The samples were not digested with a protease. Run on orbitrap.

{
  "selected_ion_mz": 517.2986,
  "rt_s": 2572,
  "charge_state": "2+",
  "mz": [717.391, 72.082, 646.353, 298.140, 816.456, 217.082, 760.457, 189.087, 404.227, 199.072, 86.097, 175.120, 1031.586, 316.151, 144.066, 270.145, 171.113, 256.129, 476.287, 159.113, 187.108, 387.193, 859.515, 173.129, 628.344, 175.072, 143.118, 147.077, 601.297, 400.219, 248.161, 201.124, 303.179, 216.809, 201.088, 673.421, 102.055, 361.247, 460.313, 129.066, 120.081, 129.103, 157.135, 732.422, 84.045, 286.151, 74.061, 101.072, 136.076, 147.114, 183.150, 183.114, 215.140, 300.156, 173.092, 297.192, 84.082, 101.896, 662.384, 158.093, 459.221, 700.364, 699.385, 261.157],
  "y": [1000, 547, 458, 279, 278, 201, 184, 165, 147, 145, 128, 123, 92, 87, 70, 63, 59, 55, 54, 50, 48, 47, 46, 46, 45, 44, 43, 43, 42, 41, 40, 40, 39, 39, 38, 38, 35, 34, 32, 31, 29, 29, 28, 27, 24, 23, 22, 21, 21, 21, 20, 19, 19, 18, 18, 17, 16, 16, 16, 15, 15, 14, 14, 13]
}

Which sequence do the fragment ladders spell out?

A neutral mass of 1032.583 Da follows from the precursor at m/z 517.2986 with charge 2+.

y ions read from the C-terminal end; the starting point is water plus a proton (19.018):
y1 147.114: +128.096 = K
y2 248.161: +101.047 = T
y3 361.247: +113.086 = L/I
y4 460.313: +99.066 = V
y6 673.421: +213.108 = a gap that could be G + R, or N + V
y7 760.457: +87.036 = S
y8 859.515: +99.058 = V
Spacing between the final y ion and MH+: 174.07 = a gap consistent with S + S

What the steps support is [174.07]VS[213.108]VLTK; they leave the rest open. Leu and Ile weigh the same, so both are written L.

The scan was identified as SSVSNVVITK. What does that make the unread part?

SS weighs 174.064, for the gap of 174.07.
NV weighs 213.111, for the gap of 213.108.
Peptide mass: 1032.582 Da (calculated).

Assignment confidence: 0.99
Fragment matches: 72.082 imm. V, 74.061 imm. T, 84.082 imm. K-NH3, 86.097 imm. L/I, 129.103 y1-H2O, 147.077 a2, 147.114 y1, 175.072 b2, 248.161 y2, 256.129 b3-H2O, 361.247 y3, 400.219 int(VSNV), 460.313 y4, 673.421 y6, 760.457 y7, 859.515 y8